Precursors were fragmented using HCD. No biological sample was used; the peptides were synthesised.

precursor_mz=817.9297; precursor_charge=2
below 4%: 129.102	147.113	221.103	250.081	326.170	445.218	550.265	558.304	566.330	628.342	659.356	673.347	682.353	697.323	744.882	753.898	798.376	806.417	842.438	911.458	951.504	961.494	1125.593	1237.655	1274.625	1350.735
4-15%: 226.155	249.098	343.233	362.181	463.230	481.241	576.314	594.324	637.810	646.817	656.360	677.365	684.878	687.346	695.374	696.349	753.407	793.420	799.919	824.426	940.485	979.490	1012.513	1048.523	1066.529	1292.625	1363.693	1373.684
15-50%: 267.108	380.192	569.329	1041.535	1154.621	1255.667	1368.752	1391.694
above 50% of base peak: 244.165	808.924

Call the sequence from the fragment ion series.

The precursor sits at m/z 817.9297 with charge 2+, so the neutral mass is 1633.845 Da.

Here is the y series, read from the C-terminus and starting from water plus a proton (19.018):
y1 147.113: +128.095 = K
y2 244.165: +97.052 = P
y3 343.233: +99.068 = V
y5 569.329: +226.096 = a gap consistent with E + P
y6 656.360: +87.031 = S
y7 793.420: +137.060 = H
y8 940.485: +147.065 = F
y9 1041.535: +101.050 = T
y10 1154.621: +113.086 = L/I
y11 1255.667: +101.046 = T
y12 1368.752: +113.085 = L/I
Taking the last y ion from MH+ leaves 266.10 = a gap consistent with E + H

Starting from a proton (1.007), the b series reads from the N-terminus:
b2 267.108: +266.101 = a gap consistent with E + H
b3 380.192: +113.084 = L/I
b4 481.241: +101.049 = T
b5 594.324: +113.083 = L/I
b6 695.374: +101.050 = T
b7 842.438: +147.064 = F
b8 979.490: +137.052 = H
b9 1066.529: +87.039 = S
b11 1292.625: +226.096 = a gap consistent with E + P
b12 1391.694: +99.069 = V
Interval from the last b ion to the full peptide (MH+ less H2O): 225.15 = a gap consistent with K + P

From these steps alone: {266.101}LTLTFHS{226.096}VPK. L = Leu or Ile.

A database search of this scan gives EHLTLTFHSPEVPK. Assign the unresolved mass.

The gap of 266.101 is EH, calculated 266.102.
The gap of 226.096 is PE, calculated 226.095.
Total: 1633.846 Da calculated, 1633.845 Da from the precursor.

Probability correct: 99%
Fragment matches:
parent-H2O++: 808.924
y2+: 244.165
b12+: 1391.694
b2+: 267.108
y11+: 1255.667
b3+: 380.192
y9+: 1041.535
y12+: 1368.752
y5+: 569.329
y10+: 1154.621
b12-H2O+: 1373.684
y13++: 753.407
y6+: 656.360
b12++: 696.349
b2-H2O+: 249.098
y8+: 940.485
y7+: 793.420
b9+: 1066.529
b11++: 646.817
b4+: 481.241
y12++: 684.878
b5-H2O+: 576.314
b4-H2O+: 463.230
y2-H2O+: 226.155
b11+: 1292.625
b5+: 594.324
y3+: 343.233
b8+: 979.490
b11-H2O++: 637.810
b9-H2O+: 1048.523
b12-H2O++: 687.346
b6+: 695.374
b7-H2O+: 824.426
b3-H2O+: 362.181
a12+: 1363.693
b6-H2O+: 677.365
b7+: 842.438
b8-H2O+: 961.494
y1-H2O+: 129.102
y11++: 628.342
y1+: 147.113
b11-H2O+: 1274.625
y11-H2O+: 1237.655
a8+: 951.504
b13++: 744.882
a5+: 566.330
y12-H2O+: 1350.735
internal-PEV: 326.170